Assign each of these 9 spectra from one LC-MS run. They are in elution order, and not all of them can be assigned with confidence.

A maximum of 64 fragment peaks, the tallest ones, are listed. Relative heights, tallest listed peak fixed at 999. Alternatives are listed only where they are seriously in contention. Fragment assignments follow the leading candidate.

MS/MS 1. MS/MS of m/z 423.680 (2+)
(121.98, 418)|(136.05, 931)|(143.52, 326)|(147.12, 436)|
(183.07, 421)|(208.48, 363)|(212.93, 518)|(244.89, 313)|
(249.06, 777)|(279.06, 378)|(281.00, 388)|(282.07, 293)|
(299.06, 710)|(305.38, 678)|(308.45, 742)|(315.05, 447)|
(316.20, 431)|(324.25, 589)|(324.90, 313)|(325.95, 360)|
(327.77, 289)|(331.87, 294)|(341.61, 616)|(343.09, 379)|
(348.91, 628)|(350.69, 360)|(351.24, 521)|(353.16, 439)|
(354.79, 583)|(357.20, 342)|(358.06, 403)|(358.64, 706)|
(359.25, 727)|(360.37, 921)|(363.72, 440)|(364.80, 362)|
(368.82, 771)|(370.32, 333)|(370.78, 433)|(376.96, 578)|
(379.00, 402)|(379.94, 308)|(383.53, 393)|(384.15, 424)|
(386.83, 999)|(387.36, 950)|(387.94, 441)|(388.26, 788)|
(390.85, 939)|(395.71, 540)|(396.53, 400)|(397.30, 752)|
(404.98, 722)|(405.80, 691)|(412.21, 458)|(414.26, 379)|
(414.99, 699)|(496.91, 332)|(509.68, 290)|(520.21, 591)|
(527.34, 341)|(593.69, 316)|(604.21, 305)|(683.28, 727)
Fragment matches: no ion series assigned
Peptide candidates: unassigned

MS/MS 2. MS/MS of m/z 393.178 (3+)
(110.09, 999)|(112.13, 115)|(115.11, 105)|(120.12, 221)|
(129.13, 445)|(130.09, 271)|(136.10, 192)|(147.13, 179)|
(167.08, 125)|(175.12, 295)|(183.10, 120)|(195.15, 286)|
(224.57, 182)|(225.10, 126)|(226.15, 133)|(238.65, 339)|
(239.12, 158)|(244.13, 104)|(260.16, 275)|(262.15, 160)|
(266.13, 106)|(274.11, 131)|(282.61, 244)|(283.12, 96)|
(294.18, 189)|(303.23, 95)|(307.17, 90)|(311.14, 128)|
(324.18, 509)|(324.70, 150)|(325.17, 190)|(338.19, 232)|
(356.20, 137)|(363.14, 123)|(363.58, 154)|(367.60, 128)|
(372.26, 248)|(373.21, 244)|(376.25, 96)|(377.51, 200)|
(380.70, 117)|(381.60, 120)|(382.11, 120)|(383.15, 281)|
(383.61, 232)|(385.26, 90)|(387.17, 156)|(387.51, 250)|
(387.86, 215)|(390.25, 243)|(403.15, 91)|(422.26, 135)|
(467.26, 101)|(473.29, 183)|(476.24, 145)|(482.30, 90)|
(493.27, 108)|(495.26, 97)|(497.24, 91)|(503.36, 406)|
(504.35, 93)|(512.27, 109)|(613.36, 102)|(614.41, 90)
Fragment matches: no ion series assigned
Peptide candidates: none found

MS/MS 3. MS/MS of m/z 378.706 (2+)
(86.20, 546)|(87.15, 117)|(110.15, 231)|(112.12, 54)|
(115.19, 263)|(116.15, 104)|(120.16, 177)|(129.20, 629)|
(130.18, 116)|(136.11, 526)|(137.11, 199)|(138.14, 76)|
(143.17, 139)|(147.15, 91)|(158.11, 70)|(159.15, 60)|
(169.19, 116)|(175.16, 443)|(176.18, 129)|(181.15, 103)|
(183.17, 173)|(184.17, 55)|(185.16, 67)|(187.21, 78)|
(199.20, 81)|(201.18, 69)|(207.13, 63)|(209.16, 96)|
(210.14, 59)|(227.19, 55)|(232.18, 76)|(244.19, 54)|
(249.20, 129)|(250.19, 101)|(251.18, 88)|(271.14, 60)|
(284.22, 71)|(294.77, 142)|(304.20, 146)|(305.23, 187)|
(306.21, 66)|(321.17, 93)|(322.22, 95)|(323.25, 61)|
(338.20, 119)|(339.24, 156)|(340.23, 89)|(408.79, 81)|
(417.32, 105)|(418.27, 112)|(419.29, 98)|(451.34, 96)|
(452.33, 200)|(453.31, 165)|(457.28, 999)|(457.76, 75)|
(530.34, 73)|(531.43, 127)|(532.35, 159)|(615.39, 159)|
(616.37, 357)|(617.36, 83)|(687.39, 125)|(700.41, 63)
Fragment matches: no ion series assigned
Peptide candidates: unknown

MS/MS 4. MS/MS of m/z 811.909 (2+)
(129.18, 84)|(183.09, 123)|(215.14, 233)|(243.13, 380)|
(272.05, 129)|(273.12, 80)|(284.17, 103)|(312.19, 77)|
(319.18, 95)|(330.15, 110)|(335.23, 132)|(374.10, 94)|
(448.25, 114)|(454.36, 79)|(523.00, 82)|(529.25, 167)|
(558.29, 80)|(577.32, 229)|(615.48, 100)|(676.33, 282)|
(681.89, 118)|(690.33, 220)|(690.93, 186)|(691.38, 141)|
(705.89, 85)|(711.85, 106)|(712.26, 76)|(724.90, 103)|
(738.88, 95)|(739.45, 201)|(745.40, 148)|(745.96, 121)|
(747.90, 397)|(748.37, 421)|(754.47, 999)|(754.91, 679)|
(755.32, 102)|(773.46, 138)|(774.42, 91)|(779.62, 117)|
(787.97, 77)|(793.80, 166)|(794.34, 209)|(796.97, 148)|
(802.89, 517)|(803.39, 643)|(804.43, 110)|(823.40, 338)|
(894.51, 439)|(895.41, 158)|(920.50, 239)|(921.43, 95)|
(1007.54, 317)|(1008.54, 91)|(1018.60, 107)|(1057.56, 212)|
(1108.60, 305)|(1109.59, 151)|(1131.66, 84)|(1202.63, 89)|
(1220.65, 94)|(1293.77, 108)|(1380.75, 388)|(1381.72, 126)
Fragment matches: no ion series assigned
Peptide candidates: unidentified

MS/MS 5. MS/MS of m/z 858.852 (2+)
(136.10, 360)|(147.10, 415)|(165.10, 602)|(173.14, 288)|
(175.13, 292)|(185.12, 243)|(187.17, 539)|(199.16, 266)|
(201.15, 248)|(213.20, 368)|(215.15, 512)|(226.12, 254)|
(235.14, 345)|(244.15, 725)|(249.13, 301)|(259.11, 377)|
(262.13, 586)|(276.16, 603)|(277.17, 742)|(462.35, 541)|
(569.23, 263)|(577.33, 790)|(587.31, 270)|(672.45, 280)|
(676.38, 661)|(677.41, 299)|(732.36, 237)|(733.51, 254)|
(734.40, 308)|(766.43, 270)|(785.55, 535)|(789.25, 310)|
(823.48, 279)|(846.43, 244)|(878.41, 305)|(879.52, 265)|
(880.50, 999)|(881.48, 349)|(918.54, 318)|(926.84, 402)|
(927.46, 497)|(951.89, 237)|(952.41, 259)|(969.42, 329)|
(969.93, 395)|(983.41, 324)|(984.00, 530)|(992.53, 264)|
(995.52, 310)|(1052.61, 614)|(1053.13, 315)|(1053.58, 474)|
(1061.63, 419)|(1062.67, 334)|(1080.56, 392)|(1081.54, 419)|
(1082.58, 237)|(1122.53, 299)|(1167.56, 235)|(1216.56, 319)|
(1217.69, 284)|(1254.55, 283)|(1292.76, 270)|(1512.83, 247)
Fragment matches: no ion series assigned
Peptide candidates: no confident match

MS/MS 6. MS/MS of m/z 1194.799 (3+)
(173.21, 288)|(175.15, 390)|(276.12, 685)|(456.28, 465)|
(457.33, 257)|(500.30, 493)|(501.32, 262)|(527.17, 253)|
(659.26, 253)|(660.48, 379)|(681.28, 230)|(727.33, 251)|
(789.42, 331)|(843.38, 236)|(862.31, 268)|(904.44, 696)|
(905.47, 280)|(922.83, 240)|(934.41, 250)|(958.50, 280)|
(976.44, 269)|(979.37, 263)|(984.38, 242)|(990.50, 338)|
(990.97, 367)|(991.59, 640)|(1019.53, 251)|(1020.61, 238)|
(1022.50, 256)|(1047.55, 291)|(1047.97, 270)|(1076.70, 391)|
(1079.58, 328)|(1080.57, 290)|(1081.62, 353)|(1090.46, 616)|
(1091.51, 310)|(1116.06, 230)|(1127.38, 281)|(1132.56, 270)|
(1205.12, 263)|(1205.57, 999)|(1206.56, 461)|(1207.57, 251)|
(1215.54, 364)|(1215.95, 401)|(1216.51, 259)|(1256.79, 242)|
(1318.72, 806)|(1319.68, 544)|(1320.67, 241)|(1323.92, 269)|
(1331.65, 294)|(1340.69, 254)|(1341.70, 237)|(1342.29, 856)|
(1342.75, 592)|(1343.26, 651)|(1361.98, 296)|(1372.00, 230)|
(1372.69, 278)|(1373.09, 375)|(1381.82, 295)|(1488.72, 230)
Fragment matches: no ion series assigned
Peptide candidates: no peptide assigned

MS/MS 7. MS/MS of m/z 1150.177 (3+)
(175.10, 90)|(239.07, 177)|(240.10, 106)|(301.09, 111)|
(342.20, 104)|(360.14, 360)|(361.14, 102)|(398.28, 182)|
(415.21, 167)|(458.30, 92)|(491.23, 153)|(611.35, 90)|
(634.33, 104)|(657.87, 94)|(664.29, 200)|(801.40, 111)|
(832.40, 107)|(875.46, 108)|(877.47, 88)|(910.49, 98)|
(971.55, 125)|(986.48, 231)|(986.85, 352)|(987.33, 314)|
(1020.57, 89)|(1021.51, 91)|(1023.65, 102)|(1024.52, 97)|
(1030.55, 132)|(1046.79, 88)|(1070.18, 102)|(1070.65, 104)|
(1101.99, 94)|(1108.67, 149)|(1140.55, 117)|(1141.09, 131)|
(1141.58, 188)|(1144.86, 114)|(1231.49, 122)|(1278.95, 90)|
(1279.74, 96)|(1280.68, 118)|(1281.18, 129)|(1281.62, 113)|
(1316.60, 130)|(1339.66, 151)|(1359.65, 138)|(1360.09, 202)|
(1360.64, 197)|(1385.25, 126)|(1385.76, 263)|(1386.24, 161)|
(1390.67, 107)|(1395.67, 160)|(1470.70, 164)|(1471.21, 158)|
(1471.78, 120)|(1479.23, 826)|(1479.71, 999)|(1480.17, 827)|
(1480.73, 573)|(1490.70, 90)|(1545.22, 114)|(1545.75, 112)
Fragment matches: no ion series assigned
Peptide candidates: unknown

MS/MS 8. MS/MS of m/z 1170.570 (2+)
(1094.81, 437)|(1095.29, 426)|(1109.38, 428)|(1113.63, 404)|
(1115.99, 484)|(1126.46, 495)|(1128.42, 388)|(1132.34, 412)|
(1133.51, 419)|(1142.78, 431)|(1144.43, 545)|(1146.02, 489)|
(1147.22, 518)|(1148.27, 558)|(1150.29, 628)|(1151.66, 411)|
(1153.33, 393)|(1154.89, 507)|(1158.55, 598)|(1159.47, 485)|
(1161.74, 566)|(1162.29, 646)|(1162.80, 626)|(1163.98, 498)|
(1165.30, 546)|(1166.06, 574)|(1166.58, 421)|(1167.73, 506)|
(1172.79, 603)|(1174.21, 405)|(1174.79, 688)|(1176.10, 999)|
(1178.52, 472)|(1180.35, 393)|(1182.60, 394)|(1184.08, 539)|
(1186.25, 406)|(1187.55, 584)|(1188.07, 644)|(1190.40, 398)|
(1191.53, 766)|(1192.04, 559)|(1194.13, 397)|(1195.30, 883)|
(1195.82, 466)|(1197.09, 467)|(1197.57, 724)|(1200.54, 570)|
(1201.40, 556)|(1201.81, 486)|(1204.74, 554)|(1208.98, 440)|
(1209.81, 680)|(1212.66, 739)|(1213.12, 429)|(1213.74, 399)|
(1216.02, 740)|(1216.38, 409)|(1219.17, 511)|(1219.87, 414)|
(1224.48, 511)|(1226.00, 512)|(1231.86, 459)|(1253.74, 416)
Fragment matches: precursor-H2O²⁺ = 1161.74
Peptide candidates: {"M[Oxidation]QISDMIIINGIGFEDWVDK": "possible", "MQISDM[Oxidation]IIINGIGFEDWVDK": "unlikely"}
Localization is not certain.

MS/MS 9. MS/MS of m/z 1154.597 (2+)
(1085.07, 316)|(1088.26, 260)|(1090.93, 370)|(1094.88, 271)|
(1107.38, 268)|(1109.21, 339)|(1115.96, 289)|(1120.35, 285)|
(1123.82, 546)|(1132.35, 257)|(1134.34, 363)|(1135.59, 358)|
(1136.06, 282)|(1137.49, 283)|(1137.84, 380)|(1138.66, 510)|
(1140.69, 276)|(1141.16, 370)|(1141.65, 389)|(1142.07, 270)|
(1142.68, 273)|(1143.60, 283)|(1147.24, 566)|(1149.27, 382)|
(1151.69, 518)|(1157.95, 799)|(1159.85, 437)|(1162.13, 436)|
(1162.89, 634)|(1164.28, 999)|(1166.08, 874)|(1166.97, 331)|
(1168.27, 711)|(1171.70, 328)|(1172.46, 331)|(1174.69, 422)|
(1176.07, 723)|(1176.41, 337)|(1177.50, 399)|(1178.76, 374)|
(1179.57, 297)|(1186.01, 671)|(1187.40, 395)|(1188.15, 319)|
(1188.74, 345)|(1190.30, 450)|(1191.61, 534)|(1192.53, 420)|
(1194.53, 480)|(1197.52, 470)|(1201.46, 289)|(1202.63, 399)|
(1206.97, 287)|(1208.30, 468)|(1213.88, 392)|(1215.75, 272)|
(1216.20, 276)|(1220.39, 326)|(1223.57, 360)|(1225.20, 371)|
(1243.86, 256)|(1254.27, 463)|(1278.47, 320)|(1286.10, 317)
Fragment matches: b10 = 1123.82
Peptide candidates: {"VRRPDLTIATMDHNVPTTDR": "possible"}

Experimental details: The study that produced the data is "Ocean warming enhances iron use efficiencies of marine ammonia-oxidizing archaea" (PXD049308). Sample source (organism): Nitrosopumilus maritimus SCM1. The sample: strain: SCM1; material: whole cells; medium: trace metal clean medium with 1 mM ammonia. Digested with trypsin. The measurements were made on Orbitrap Fusion. Fragments were measured at unit resolution, so match them within 0.5 m/z.